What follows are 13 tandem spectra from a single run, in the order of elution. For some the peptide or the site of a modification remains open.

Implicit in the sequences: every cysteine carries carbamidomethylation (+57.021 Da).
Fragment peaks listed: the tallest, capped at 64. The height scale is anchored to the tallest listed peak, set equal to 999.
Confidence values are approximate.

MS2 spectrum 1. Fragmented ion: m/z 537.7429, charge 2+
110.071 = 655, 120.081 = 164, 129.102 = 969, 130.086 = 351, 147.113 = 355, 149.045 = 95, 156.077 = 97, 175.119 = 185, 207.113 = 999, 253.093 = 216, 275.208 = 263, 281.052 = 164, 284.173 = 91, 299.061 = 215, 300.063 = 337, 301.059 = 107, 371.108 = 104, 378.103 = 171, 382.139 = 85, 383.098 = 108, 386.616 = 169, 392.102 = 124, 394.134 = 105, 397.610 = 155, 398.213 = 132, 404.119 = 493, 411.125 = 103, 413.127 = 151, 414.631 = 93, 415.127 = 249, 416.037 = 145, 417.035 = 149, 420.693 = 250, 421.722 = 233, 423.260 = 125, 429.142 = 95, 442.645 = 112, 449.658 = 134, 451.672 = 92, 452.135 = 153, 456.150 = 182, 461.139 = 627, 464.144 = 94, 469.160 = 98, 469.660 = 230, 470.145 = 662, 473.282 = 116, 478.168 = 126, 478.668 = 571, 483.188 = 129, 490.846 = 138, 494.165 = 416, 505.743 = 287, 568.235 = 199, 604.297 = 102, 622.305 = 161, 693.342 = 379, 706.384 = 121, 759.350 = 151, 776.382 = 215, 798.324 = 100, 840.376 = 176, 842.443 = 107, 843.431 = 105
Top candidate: SFM[Oxidation]ASHNHK, very likely
Chemical formula: C45H67N15O14S
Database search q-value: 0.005
Ion assignments:
mz,ion
147.11,y1
284.17,y2
398.21,y3
622.31,y5
693.34,y6
840.38,y7
420.69,y7 2+
382.14,b3
129.10,y1-H2O
130.09,y1-NH3
604.30,y5-H2O
776.38,y7-CH4SO
207.11,a2
505.74,precursor-CH4SO 2+
110.07,imm(H)
120.08,imm(F)

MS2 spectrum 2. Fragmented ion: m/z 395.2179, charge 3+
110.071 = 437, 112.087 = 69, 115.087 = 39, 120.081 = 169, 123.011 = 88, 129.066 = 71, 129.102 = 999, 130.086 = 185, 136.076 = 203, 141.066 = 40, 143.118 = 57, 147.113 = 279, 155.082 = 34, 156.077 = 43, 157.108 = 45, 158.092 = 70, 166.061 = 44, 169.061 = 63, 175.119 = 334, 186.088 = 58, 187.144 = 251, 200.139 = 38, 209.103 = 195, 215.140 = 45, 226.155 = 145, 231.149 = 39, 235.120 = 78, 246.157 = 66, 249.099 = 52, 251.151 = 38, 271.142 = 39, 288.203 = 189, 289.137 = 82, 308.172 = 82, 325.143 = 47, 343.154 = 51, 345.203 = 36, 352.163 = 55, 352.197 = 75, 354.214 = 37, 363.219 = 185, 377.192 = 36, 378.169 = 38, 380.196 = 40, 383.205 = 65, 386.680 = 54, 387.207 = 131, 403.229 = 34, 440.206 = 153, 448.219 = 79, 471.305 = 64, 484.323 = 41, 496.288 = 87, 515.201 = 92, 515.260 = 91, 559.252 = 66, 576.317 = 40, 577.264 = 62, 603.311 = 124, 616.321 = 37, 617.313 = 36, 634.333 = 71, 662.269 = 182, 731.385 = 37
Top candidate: unassigned

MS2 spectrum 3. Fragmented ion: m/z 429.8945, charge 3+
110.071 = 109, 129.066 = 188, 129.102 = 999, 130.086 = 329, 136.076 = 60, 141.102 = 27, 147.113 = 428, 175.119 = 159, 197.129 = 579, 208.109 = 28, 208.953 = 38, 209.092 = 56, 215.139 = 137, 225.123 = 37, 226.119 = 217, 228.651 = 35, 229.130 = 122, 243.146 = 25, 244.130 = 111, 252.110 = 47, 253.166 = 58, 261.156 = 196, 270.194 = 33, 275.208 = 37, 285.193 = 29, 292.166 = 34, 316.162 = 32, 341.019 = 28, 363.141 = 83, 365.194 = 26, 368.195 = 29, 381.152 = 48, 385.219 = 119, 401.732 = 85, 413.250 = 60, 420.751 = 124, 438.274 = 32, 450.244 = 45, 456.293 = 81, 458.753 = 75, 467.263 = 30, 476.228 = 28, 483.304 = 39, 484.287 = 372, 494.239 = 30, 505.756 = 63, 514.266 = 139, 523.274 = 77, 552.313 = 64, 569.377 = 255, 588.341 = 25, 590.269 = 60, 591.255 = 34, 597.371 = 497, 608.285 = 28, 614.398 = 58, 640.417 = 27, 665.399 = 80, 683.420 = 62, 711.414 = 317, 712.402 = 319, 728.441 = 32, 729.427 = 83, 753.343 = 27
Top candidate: EIENHLNYKK, near certain
Chemical formula: C57H90N16O18
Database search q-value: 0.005
Ion assignments:
mz,ion
147.11,y1
275.21,y2
438.27,y3
552.31,y4
665.40,y5
401.73,y6 2+
458.75,y7 2+
523.27,y8 2+
129.10,y1-H2O
130.09,y1-NH3
450.24,y7-NH3 2+
514.27,y8-H2O 2+
225.12,b2-H2O
215.14,a2
363.14,ENH-H2O internal
365.19,NHL internal
381.15,ENH internal
494.24,IENH internal
110.07,imm(H)
136.08,imm(Y)
Likely interfering peptide: LRDVINK/2 at m/z 429.26, with y2 261.16, b2 270.19, b3 385.22, b4 484.29, b5 597.37, b6 711.41

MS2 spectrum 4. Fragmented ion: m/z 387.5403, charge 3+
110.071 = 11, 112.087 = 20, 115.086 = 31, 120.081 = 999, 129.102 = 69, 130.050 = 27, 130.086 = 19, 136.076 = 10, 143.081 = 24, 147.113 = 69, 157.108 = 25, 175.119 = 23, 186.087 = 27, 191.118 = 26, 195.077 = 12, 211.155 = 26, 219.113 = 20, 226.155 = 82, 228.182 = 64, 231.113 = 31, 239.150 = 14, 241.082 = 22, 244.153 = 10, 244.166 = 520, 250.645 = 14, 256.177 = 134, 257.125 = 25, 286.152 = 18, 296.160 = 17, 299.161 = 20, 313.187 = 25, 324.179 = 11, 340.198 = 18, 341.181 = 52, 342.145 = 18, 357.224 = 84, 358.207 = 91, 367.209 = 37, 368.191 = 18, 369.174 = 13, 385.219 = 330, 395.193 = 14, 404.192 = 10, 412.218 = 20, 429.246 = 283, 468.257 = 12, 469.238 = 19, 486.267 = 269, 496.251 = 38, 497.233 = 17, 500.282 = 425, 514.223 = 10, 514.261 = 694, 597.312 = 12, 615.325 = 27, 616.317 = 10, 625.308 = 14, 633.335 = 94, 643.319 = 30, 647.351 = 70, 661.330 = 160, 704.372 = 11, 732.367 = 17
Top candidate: QQKEVNWTK, long shot
Ion assignments:
mz,ion
147.11,y1
647.35,y5
324.18,y5 2+
257.13,b2
385.22,b3
514.26,b4
129.10,y1-H2O
130.09,y1-NH3
367.21,b3-H2O
368.19,b3-NH3
496.25,b4-H2O
497.23,b4-NH3
357.22,a3
486.27,a4

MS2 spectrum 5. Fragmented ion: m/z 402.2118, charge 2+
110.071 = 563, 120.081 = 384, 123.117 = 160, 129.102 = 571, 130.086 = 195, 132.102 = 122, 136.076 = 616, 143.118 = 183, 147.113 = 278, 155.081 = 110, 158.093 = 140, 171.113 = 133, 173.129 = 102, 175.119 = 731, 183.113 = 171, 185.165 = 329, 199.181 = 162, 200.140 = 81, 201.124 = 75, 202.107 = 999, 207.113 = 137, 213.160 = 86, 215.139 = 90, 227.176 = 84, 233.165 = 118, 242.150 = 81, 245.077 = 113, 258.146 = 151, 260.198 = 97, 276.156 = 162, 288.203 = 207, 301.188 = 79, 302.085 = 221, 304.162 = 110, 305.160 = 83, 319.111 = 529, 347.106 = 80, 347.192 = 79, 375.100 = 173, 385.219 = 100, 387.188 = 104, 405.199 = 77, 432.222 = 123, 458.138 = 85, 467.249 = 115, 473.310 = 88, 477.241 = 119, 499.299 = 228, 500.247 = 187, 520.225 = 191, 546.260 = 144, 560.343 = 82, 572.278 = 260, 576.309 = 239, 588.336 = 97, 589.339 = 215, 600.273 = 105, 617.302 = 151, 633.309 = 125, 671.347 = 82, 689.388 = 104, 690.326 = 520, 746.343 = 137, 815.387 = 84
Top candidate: LGIDEEK, near certain
Chemical formula: C34H58N8O14
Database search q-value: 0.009
Ion assignments:
mz,ion
147.11,y1
276.16,y2
405.20,y3
520.23,y4
633.31,y5
690.33,y6
171.11,b2
129.10,y1-H2O
130.09,y1-NH3
258.15,y2-H2O
387.19,y3-H2O
143.12,a2

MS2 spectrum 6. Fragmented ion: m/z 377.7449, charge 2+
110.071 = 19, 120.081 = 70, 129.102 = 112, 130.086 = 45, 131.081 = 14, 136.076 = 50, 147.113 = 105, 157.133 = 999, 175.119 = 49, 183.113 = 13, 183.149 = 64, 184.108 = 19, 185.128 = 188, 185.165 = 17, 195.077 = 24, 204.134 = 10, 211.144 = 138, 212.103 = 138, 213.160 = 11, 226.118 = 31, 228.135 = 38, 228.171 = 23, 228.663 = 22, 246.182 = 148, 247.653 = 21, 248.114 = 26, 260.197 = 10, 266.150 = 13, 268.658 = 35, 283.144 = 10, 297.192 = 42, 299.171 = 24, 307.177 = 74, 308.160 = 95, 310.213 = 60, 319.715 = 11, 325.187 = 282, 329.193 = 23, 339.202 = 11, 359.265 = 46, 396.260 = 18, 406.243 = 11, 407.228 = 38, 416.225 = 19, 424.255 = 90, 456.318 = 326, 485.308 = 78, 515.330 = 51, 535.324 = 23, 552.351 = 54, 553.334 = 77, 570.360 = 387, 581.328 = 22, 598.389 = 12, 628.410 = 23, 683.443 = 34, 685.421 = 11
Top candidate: AINPLVK, very likely
Chemical formula: C35H63N9O9
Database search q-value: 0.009
Ion assignments:
mz,ion
147.11,y1
246.18,y2
359.27,y3
456.32,y4
228.66,y4 2+
570.36,y5
683.44,y6
185.13,b2
299.17,b3
129.10,y1-H2O
130.09,y1-NH3
228.17,y2-H2O
553.33,y5-NH3
157.13,a2
183.15,PL-CO internal
184.11,NP-CO internal
185.17,LV-CO internal
211.14,PL internal
212.10,NP internal
213.16,LV internal
228.14,IN internal
310.21,PLV internal
325.19,INP internal
424.26,NPLV internal

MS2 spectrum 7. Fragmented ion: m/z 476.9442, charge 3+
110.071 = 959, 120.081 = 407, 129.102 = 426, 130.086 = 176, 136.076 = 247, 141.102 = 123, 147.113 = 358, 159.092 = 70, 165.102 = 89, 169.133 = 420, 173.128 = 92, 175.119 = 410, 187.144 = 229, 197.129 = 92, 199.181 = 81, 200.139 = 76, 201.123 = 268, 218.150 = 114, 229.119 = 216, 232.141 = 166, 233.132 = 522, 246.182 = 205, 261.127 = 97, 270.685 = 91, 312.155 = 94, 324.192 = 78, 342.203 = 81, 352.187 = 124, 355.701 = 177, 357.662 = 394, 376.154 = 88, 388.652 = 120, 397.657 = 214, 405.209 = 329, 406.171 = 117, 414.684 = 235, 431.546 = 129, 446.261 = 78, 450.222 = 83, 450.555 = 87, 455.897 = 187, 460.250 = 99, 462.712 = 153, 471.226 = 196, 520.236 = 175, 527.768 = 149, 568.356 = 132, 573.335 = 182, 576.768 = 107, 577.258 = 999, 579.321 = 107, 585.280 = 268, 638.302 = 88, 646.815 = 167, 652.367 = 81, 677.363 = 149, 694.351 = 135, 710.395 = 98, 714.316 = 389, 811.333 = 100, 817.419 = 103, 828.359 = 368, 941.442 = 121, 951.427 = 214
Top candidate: AIRGGLAGSTVLDAK, very likely
Chemical formula: C61H109N19O20
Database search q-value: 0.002
Ion assignments:
mz,ion
147.11,y1
218.15,y2
446.26,y4
568.36,b6
129.10,y1-H2O
130.09,y1-NH3
200.14,y2-H2O
201.12,y2-NH3

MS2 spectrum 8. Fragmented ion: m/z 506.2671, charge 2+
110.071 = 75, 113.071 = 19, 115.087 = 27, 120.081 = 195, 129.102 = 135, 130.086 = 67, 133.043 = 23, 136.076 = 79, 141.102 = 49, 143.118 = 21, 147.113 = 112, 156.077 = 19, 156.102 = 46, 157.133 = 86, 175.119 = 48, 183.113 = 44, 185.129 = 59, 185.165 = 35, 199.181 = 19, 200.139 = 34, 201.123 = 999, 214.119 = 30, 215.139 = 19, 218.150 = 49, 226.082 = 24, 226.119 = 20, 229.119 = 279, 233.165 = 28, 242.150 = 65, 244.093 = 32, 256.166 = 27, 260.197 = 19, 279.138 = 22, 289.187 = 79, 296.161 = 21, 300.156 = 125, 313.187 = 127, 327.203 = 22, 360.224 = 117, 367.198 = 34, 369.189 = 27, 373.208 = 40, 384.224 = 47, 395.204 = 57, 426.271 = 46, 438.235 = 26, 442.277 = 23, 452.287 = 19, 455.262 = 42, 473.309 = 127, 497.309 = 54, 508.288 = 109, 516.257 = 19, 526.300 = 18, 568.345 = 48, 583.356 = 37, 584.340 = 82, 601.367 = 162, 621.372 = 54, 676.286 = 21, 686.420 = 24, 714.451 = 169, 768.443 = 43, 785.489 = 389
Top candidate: ENFIIGYR, likely
Ion assignments:
mz,ion
175.12,y1
395.20,y3
508.29,y4
621.37,y5
768.44,y6
244.09,b2
226.08,b2-H2O
120.08,imm(F)
136.08,imm(Y)

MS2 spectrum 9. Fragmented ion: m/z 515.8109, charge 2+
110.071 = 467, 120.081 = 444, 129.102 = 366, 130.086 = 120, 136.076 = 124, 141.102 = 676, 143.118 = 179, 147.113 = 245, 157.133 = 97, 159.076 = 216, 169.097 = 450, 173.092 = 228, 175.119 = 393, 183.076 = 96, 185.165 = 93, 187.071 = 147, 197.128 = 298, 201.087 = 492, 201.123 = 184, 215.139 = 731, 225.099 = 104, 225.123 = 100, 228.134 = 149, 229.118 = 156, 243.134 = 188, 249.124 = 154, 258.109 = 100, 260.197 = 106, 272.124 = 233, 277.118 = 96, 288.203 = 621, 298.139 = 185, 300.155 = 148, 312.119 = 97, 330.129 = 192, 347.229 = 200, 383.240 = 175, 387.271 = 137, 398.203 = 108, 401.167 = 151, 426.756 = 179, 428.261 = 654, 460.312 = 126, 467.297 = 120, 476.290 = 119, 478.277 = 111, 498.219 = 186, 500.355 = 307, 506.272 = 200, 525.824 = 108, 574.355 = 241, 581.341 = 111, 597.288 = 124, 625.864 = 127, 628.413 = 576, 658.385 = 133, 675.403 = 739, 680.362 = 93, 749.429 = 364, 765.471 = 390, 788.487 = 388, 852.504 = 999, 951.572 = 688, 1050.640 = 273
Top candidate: ELLTNLSIK, near certain
Chemical formula: C46H83N11O15
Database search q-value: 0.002
Ion assignments:
mz,ion
147.11,y1
260.20,y2
347.23,y3
460.31,y4
574.36,y5
675.40,y6
788.49,y7
243.13,b2
129.10,y1-H2O
130.09,y1-NH3
225.12,b2-H2O
215.14,a2

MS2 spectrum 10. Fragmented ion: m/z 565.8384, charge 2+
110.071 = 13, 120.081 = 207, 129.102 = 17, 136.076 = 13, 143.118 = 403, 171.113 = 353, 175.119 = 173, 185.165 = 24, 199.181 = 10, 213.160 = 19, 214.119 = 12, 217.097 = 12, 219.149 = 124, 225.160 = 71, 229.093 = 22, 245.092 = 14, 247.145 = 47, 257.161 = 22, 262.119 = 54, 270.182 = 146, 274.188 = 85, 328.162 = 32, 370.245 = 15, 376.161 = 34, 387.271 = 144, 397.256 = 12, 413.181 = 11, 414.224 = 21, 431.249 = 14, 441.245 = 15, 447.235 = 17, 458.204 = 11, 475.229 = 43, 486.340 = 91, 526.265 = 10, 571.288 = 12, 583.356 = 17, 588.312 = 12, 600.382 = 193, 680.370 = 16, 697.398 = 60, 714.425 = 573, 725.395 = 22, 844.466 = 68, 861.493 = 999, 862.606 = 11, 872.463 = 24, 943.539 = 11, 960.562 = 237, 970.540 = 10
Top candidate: GLVFNNVLVR, near certain
Chemical formula: C52H87N15O13
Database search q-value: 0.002
Ion assignments:
mz,ion
175.12,y1
274.19,y2
387.27,y3
486.34,y4
600.38,y5
714.43,y6
861.49,y7
431.25,y7 2+
960.56,y8
171.11,b2
270.18,b3
257.16,y2-NH3
370.25,y3-NH3
583.36,y5-NH3
697.40,y6-NH3
844.47,y7-NH3
943.54,y8-NH3
143.12,a2
185.17,LV-CO internal
213.16,LV internal
214.12,NV internal
219.15,VF-CO internal
229.09,NN internal
247.15,VF internal
262.12,FN internal
328.16,NNV internal
376.16,FNN internal
441.25,NNVL internal
475.23,VFNN internal
120.08,imm(F)

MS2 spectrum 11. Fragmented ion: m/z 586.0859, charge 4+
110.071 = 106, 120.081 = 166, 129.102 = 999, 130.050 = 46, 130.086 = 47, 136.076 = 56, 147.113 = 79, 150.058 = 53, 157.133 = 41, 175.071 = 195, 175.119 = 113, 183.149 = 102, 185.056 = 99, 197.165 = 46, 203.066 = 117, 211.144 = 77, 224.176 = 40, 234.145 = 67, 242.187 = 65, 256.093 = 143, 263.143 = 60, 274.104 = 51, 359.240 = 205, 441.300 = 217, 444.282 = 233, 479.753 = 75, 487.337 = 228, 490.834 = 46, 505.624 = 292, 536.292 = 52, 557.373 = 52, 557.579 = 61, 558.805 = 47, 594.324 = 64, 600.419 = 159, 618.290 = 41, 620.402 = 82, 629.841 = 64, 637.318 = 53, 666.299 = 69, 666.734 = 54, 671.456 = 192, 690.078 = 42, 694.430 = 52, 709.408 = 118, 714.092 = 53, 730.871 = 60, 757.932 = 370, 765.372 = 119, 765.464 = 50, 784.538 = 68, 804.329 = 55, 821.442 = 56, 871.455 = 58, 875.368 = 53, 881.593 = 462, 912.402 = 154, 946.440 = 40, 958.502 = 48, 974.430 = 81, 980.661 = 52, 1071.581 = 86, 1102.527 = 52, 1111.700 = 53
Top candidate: unidentified

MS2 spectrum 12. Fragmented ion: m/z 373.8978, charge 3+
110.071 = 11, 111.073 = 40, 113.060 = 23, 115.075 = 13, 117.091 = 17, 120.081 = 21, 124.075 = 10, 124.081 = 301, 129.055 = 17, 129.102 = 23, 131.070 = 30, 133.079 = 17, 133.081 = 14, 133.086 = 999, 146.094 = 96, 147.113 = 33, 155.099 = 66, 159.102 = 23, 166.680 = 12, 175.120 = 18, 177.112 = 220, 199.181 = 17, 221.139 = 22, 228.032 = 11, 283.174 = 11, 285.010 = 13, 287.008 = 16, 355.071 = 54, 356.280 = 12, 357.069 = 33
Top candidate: none found

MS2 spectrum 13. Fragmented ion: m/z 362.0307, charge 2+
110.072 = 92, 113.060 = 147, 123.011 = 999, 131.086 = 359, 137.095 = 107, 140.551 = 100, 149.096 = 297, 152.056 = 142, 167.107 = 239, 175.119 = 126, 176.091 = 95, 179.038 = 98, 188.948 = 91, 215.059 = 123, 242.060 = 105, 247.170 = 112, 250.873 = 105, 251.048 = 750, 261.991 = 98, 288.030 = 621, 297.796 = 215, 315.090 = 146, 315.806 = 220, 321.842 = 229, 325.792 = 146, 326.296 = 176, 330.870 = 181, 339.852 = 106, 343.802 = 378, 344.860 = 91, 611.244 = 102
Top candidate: no peptide assigned

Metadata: Digestion: trypsin. Instrument and fragmentation method: Orbitrap Exploris 480, HCD.